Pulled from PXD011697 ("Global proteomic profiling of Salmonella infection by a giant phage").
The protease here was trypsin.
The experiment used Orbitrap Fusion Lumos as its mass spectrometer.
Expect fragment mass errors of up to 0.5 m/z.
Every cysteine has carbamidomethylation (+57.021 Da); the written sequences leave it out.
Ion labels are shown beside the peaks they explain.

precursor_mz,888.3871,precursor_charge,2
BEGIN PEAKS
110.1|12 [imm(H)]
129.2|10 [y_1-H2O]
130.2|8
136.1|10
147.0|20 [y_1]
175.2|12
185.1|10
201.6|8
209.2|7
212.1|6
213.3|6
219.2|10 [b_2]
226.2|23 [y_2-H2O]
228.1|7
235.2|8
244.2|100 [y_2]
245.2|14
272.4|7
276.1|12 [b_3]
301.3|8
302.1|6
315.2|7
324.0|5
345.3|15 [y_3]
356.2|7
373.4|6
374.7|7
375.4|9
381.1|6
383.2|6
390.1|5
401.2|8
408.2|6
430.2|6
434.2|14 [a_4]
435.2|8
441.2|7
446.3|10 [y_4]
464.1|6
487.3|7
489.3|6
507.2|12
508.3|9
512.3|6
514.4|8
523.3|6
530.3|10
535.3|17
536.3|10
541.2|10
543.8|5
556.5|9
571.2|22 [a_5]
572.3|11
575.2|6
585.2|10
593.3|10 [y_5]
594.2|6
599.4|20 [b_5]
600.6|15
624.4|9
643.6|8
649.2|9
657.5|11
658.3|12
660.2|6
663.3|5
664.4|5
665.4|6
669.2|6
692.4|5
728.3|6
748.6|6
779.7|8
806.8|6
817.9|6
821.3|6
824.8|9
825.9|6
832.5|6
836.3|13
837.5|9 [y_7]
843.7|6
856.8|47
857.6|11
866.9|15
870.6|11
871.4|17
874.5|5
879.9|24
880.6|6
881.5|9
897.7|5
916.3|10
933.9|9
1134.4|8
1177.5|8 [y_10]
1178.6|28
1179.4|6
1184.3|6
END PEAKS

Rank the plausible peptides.
  AM(ox)GWHPQDEDFTTPK | 99%

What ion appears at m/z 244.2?
The ion y_2 accounts for m/z 244.2: the last 2 residues (PK), charge 1+.

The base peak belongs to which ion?
The identity of the m/z 244.2 peak is y_2: the last 2 residues (PK), charge 1+.

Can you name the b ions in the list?
b2, b3 and b5.